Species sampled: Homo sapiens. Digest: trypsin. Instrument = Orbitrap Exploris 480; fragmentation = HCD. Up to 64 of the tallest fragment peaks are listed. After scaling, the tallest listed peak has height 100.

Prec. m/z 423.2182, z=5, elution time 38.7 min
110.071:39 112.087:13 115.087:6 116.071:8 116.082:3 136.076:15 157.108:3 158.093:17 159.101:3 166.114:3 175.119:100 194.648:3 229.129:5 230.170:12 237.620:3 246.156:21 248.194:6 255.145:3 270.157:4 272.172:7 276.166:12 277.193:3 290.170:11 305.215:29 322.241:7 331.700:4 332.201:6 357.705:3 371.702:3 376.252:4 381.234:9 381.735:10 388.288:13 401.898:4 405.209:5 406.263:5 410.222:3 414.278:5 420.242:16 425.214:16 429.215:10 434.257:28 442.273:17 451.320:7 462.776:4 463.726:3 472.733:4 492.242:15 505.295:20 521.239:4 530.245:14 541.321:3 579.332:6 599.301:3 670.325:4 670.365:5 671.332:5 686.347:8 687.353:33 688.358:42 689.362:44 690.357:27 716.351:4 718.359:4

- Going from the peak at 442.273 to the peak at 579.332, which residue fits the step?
  For a gap of 137.059, the match is histidine (H), with residue mass 137.059.

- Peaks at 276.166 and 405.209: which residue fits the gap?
  The spacing comes out at 129.043. That corresponds to glutamate (E), residue mass 129.043.

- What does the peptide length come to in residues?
  Peptide length = 12 residues.

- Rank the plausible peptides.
  [+304.2071]-HHYDSDEK[+304.2071]SETR
Confidence in the match: 0.99

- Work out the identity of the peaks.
  175.12 (y1), 276.17 (y2), 405.21 (y3), 492.24 (y4), 462.78 (y5^2+), 442.27 (b1), 579.33 (b2), 290.17 (b2^2+), 371.70 (b3^2+), 429.22 (b4^2+), 472.73 (b5^2+), 530.25 (b6^2+), 157.11 (y1-H2O), 158.09 (y1-NH3), 237.62 (y4-H2O^2+), 463.73 (b5-H2O^2+), 521.24 (b6-H2O^2+), 414.28 (a1), 110.07 (imm(H)), 112.09 (imm(R-NH3)), 136.08 (imm(Y)), 305.22 (whole tag)

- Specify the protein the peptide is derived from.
  ATP-dependent RNA helicase DDX50 (DDX50, Q9BQ39), residues 37 to 48.

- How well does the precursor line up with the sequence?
  The expected m/z is 423.2179, making the error +0.8 ppm.